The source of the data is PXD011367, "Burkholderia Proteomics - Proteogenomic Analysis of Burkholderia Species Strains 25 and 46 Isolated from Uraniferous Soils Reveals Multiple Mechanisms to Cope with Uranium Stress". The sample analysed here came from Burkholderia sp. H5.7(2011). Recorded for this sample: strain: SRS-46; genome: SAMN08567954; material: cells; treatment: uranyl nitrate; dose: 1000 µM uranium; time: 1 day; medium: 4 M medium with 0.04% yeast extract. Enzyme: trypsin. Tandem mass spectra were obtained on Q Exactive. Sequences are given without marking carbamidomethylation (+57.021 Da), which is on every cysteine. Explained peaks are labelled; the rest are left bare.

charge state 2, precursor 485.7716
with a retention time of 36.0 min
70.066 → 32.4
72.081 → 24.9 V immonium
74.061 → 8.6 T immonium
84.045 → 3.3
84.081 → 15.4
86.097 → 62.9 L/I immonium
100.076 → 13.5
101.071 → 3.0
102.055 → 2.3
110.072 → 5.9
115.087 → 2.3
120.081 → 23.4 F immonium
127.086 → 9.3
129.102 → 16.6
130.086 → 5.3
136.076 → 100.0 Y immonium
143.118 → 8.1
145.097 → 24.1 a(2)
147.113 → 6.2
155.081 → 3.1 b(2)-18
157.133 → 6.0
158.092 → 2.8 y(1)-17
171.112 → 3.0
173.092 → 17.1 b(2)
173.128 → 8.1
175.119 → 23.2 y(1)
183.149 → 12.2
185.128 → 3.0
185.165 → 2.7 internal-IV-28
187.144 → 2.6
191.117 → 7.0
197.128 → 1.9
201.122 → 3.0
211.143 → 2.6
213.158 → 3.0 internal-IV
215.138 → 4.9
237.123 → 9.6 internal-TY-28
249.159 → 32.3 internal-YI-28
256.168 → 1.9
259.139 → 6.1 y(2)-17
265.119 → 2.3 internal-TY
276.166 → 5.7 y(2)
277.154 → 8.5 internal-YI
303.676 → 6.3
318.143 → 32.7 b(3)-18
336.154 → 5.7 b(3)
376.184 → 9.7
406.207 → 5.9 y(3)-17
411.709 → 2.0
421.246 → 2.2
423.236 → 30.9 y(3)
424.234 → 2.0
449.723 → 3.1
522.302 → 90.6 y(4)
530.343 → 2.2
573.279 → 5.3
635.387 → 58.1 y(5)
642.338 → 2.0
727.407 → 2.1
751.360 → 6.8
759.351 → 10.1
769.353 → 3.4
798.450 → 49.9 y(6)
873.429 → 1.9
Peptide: ATYIVFTR
Probability correct: 0.99
Other candidates: none found
Molecular formula: C46H71N11O12 | Theoretical neutral mass: 969.5284 Da | Precursor error: +0.3 ppm | Cleavages seen: 6 of 7 | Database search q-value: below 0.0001 | Order taken from the database: A1-T2